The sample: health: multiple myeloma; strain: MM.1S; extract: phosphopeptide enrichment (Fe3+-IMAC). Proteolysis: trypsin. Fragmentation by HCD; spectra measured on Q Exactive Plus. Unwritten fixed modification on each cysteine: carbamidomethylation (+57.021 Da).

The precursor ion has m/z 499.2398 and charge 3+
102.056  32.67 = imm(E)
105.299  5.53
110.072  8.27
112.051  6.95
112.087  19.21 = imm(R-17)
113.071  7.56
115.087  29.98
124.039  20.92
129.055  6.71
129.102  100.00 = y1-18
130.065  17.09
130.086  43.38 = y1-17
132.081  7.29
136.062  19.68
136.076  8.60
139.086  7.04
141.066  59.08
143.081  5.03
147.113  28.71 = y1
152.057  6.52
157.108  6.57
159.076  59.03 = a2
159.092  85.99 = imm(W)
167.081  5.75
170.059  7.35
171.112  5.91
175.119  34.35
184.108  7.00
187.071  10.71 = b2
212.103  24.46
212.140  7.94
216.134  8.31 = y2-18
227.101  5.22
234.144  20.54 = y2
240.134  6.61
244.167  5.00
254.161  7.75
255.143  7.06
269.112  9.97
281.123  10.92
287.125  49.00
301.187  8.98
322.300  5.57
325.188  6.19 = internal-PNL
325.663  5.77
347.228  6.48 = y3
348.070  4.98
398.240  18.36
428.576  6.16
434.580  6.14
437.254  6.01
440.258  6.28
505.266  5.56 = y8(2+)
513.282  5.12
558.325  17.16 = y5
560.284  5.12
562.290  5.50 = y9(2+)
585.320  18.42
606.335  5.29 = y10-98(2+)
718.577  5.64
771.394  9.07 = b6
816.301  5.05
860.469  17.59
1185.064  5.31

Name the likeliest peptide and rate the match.
GEWNRKS(ph)PNLSK (prob. 99%)

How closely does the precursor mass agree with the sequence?
The m/z should be 499.2400 in theory, so the error is -0.3 ppm.